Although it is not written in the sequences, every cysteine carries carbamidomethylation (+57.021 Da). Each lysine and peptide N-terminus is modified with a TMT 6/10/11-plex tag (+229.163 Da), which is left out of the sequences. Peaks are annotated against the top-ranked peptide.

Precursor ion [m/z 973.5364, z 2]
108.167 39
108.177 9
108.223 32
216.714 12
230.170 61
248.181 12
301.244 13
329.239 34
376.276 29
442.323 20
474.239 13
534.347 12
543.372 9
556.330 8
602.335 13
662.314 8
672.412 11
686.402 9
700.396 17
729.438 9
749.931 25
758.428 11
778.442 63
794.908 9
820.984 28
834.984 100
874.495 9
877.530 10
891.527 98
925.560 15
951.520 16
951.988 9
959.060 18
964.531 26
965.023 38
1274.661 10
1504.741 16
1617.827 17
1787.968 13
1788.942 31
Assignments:
376.276 → y1
534.347 → y3
1274.661 → y9
1504.741 → y11
1617.827 → y12
329.239 → b1
442.323 → b2
543.372 → b3
672.412 → b4
301.244 → a1
964.531 → prec-H2O²⁺
965.023 → prec-NH3²⁺
230.170 → tag ion
Peptide: VITEYLNAQESAK plus a sodium ion in place of a proton (+21.982 Da), site not determined, 0.90
Measured neutral mass: 1945.058 Da

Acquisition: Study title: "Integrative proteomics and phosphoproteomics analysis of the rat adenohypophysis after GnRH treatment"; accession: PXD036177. Material from Rattus norvegicus was analysed. The sample: material: adenohypophysis; multiplexed conditions: negative control and GnRH (gonadorelin) treated. Digestion enzyme: trypsin. Fragment spectra were generated by HCD and measured on Q Exactive HF.